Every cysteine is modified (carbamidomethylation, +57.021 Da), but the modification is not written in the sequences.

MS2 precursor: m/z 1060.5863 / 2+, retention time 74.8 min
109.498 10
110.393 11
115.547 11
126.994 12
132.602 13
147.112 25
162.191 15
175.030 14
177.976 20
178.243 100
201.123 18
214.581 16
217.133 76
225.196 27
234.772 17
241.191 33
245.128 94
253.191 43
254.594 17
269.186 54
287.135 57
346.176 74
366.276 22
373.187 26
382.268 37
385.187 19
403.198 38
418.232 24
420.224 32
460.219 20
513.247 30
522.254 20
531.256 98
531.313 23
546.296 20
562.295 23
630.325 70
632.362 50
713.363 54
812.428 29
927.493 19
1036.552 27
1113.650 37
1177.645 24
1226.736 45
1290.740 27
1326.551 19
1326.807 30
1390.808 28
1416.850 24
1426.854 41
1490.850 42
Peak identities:
ion	m/z
y1	147.112
y4	418.232
y5	531.313
y6	632.362
y11	1177.645
y12	1290.740
y14	1490.850
b2	245.128
b3	346.176
b4	403.198
b5	531.256
b6	630.325
y2-NH3	201.123
y11-CH4SO	1113.650
y12-CH4SO	1226.736
y14-CH4SO	1426.854
b4-H2O	385.187
b5-H2O	513.247
b7-H2O	713.363
b8-H2O	812.428
a2	217.133
TGQ internal	287.135
Candidate peptides:
* (+26)-AFTGQVTVLTM(ox)LALTLAEAK (90%)
PTMs: an acetaldehyde adduct on the N-terminus and oxidation on M11
Theoretical neutral mass: 2119.1599 Da
Precursor error: -0.9 ppm
Intensity explained: 57%
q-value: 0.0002
Protein match: Glutamine--fructose-6-phosphate aminotransferase [isomerizing] (glmS, A0A1P8JKJ2)
Position in protein: 410-429
Organism: Prevotella intermedia
Precursor neutral mass: 2119.158 Da

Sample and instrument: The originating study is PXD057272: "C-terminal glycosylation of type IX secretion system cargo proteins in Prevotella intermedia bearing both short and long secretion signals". organism=Prevotella intermedia ATCC 25611 = DSM 20706. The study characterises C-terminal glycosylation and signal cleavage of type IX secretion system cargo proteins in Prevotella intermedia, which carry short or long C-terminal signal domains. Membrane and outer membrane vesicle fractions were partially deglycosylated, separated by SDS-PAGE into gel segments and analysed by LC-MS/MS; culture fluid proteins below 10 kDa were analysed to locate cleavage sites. Experimental condition: strain: ATCC 25611; medium: brain-heart infusion and tryptic soy broth with hemin, vitamin K and cysteine; time: 24 h growth. Enzyme used for proteolysis: trypsin. Measured on Orbitrap Fusion Lumos.